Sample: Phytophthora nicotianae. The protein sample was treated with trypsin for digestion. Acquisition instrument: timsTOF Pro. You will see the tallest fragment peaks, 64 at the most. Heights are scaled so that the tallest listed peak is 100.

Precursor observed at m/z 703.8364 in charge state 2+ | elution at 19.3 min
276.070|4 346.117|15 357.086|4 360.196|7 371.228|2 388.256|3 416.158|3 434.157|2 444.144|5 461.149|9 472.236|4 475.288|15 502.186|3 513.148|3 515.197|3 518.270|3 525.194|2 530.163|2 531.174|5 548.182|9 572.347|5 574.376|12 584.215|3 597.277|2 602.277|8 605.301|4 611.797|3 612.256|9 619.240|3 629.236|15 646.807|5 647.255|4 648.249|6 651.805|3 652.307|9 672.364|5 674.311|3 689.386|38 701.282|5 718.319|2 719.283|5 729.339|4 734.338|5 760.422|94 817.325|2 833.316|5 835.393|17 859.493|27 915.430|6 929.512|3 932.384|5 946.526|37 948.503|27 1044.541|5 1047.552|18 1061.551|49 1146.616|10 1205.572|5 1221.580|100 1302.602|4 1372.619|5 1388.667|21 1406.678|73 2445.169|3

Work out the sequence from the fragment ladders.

At charge 2+, a precursor m/z of 703.8364 gives a neutral mass of 1405.658 Da.

y ladder as read from the C-terminus, with water plus a proton (19.018) as the base:
y ion 388.256: +369.238 = an open gap
y ion 475.288: +87.032 = S
y ion 689.386: +214.098 = maybe D + V; order not shown
y ion 760.422: +71.036 = A
y ion 859.493: +99.071 = V
y ion 946.526: +87.033 = S
y ion 1061.551: +115.025 = D
y ion 1221.580: +160.029 = C(+57.02)
From the last y ion up to MH+: 185.09 = maybe A + N, or G + Q; order not shown

b series, read from the N-terminus, beginning at a proton (1.007):
b ion 346.117: +345.110 = an open gap
b ion 461.149: +115.032 = D
b ion 548.182: +87.033 = S
b ion 647.255: +99.073 = V
b ion 833.316: +186.061 = maybe W, or A + D, or E + G; order not shown
b ion 932.384: +99.068 = V

From b 833.316, y 689.386 and the neutral mass: 115.03 = D

Combined: [185.09 Da]C(+57.02)DSVADVS[369.238 Da]. These steps give only the mass of each gap.

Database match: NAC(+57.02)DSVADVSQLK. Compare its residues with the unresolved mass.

NA accounts for the 185.09 gap (calc. 185.080).
QLK accounts for the 369.238 gap (calc. 369.238).
The whole peptide comes to 1405.651 Da, against 1405.658 measured.

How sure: very strong, 99%
Matched peaks:
388.256 → y3
475.288 → y4
689.386 → y6
760.422 → y7
859.493 → y8
946.526 → y9
1061.551 → y10
1221.580 → y11
646.807 → y12++
346.117 → b3
461.149 → b4
548.182 → b5
647.255 → b6
833.316 → b8
932.384 → b9
371.228 → y3-NH3
672.364 → y6-NH3
929.512 → y9-NH3
1044.541 → y10-NH3
530.163 → b5-H2O
629.236 → b6-H2O
Further peaks fit a co-eluting peptide: M(+15.99)IVVLTESGNTAR/2 at m/z 703.88, with b3 360.196, y5 518.270, b5 572.347, y6 605.301, y8 835.393, y10 1047.552, y11 1146.616